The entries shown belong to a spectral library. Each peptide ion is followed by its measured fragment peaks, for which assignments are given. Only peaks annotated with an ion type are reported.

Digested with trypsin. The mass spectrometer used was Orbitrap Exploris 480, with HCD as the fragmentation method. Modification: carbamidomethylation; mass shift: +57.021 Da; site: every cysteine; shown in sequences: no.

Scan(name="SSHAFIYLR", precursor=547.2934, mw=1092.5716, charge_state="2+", ms2=[(110.071, 66, "immonium H"), (120.081, 23, "immonium F"), (136.075, 9, "immonium Y"), (175.119, 25, "y1"), (294.119, 17, "b3-H2O"), (312.130, 31, "b3"), (383.167, 19, "b4"), (451.265, 17, "y3"), (460.260, 69, "y7^2"), (503.777, 10, "y8^2"), (564.352, 22, "y4"), (711.419, 83, "y5"), (782.456, 100, "y6"), (919.521, 8, "y7")])
Match confidence: 0.99

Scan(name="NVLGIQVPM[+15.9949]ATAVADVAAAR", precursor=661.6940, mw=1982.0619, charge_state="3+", ms2=[(101.071, 10, "immonium Q"), (143.118, 12, "int LG-CO"), (171.113, 13, "int LG"), (175.119, 20, "y1"), (186.124, 100, "a2"), (214.118, 66, "b2"), (245.095, 25, "int PM[+15.9949]"), (299.171, 27, "int GIQ"), (316.132, 15, "int PM[+15.9949]A"), (327.202, 25, "b3"), (384.224, 24, "b4"), (388.230, 21, "y4"), (398.239, 12, "int GIQV"), (412.255, 12, "int LGIQ"), (417.179, 10, "int PM[+15.9949]AT"), (487.298, 29, "y5"), (497.309, 14, "b5"), (598.324, 9, "y13-CH4SO^2"), (602.325, 43, "y6"), (621.318, 17, "y13-H2O^2"), (625.367, 11, "b6"), (630.324, 66, "y13^2"), (673.363, 80, "y7"), (724.436, 25, "b7"), (772.431, 54, "y8"), (843.468, 44, "y9"), (944.516, 25, "y10"), (1015.553, 25, "y11"), (1195.642, 25, "y13-CH4SO"), (1241.629, 10, "y13-H2O"), (1259.641, 41, "y13")])
Match confidence: 0.99

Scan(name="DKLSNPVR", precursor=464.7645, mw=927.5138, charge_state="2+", ms2=[(173.128, 2, "int LS-CO"), (175.119, 15, "y1"), (201.123, 3, "int LS"), (226.119, 32, "b2-H2O"), (227.103, 5, "b2-NH3"), (244.129, 23, "b2"), (329.218, 3, "a3"), (339.203, 13, "b3-H2O"), (354.214, 6, "y3-NH3"), (357.213, 15, "b3"), (371.240, 15, "y3"), (398.736, 3, "y7-NH3^2"), (407.251, 14, "y7^2"), (444.244, 3, "b4"), (455.759, 8, "precursor-H2O^2"), (485.283, 14, "y4"), (572.315, 86, "y5"), (667.388, 2, "y6-H2O"), (685.399, 100, "y6")])
Match confidence: 0.99

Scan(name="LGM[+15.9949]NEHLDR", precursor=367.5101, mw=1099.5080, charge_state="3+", ms2=[(102.055, 13, "immonium E"), (110.071, 38, "immonium H"), (112.087, 16, "immonium R-NH3"), (143.118, 19, "a2"), (158.092, 12, "y1-NH3"), (171.113, 13, "b2"), (175.119, 98, "y1"), (270.648, 14, "y4^2"), (290.146, 37, "y2"), (392.191, 30, "y6^2"), (403.231, 37, "y3"), (433.709, 20, "y7-CH4SO^2"), (462.220, 100, "y8-CH4SO^2"), (465.708, 13, "y7^2"), (494.219, 88, "y8^2"), (540.289, 47, "y4"), (669.332, 20, "y5"), (783.375, 49, "y6")])
Match confidence: 0.99